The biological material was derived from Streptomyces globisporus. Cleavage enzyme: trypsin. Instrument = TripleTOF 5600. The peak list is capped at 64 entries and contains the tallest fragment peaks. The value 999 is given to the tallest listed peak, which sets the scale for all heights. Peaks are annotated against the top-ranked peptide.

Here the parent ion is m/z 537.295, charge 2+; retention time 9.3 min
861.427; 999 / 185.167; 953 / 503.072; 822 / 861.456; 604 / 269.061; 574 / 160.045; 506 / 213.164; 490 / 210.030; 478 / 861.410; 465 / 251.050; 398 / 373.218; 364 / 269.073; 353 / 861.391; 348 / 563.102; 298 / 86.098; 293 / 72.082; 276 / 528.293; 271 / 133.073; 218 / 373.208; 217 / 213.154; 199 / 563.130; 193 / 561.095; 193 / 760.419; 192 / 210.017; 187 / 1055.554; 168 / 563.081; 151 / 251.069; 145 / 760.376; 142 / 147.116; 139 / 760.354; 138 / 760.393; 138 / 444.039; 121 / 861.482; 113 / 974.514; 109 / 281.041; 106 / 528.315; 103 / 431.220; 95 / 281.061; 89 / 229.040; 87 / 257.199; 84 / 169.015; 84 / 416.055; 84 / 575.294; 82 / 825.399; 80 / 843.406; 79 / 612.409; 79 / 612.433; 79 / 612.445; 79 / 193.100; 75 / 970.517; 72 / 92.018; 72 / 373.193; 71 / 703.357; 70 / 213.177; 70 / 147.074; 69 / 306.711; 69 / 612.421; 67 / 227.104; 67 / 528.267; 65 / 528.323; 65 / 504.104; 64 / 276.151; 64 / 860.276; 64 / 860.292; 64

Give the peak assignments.
276.15 = y2; 373.21 = y3; 575.29 = y5; 703.36 = y6; 760.38 = y7; 861.43 = y8; 431.22 = y8++; 974.51 = y9; 213.16 = b2; 843.41 = y8-H2O; 185.17 = a2; 528.29 = parent-H2O++; 72.08 = immonium V; 86.10 = immonium L/I

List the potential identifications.
VLTGQTTPEK - 99%